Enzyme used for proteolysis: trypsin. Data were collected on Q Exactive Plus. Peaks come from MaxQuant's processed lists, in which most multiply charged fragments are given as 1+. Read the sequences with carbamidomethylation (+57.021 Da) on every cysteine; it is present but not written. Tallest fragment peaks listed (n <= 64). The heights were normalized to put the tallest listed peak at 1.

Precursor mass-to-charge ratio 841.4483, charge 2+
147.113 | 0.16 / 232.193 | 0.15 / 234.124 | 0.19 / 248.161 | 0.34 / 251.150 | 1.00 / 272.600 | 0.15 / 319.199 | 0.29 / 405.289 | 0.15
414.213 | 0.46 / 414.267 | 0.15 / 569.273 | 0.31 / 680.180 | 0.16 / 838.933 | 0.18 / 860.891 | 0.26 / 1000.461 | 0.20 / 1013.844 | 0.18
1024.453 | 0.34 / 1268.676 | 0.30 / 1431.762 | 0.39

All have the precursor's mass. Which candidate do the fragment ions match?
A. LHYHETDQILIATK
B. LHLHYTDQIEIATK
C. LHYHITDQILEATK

Selected: A, LHYHETDQILIATK.

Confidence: high, 99%
Ion assignments: 147.113 y1, 248.161 y2, 319.199 y3, 1268.676 y11, 1431.762 y12, 251.150 b2, 414.213 b3, 1024.453 b8, 569.273 b9²⁺, 414.267 y4-H2O